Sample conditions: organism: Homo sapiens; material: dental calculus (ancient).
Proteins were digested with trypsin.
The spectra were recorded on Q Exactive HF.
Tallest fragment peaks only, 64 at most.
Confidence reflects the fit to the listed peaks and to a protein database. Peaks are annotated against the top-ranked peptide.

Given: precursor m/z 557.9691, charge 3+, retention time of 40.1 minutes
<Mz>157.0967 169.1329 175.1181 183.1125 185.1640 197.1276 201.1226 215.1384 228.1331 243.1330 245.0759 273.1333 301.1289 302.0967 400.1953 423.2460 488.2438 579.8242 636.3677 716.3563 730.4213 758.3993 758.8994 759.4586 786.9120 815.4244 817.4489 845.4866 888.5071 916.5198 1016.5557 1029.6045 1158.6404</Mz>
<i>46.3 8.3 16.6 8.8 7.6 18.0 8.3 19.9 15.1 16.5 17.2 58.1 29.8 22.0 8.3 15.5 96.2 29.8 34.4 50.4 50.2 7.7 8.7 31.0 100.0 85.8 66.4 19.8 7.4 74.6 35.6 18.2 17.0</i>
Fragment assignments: y7+ at 817.4489 | y8+ +V at 916.5198 | y9+ +I at 1029.6045 | y10+ +E at 1158.6404 | y10++ at 579.8242 | y11++ +I at 636.3677 | y13++ +DE at 758.3993 | y14++ +G at 786.9120 | b2+ +VG at 157.0967 | int. GDE at 302.0967 | y13++ isotope at 758.8994
Proposed sequence: VGDEIEIVGIRDTQK 99%
Chemical formula: C71H122N20O26
Calculated mass: 1670.8839 Da
Error: +0.9 ppm
Explained intensity: 40%
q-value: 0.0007
Order taken from the database: D3-E4, G9-K15